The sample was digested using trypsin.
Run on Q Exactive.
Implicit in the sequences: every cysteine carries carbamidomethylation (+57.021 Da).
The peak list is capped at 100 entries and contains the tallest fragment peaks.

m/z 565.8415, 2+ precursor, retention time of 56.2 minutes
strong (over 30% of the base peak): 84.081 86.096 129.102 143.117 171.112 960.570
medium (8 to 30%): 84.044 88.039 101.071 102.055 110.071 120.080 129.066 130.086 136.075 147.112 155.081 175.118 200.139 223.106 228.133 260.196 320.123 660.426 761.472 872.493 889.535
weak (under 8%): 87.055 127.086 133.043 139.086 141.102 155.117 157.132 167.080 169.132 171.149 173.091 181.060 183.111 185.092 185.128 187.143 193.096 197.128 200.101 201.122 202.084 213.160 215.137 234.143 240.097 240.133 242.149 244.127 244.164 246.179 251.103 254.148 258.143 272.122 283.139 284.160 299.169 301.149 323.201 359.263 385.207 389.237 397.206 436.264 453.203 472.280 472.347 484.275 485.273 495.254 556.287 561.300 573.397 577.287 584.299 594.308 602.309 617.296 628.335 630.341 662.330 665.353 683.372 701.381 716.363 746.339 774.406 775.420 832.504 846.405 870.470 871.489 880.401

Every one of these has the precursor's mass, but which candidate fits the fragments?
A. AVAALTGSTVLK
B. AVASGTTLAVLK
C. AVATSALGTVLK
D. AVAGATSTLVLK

D fits best.

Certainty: near certain
Interpreted peaks: {"84.081": "immonium K-NH3", "86.096": "immonium L/I", "101.071": "internal AG-CO", "129.066": "internal AG", "129.102": "y1-H2O", "130.086": "y1-NH3", "143.117": "a2", "147.112": "y1", "155.081": "internal AT-H2O", "171.112": "b2", "173.091": "internal AT", "187.143": "internal TL-CO", "197.128": "internal TL-H2O", "200.101": "internal AGA", "213.160": "internal LV", "215.137": "internal TL", "228.133": "internal VAG", "242.149": "b3", "260.196": "y2", "299.169": "b4", "301.149": "internal AGAT", "359.263": "y3", "436.264": "y9-H2O 2+", "472.280": "y10-NH3 2+", "472.347": "y4", "573.397": "y5", "660.426": "y6", "761.472": "y7", "832.504": "y8", "871.489": "b10", "889.535": "y9", "960.570": "y10"}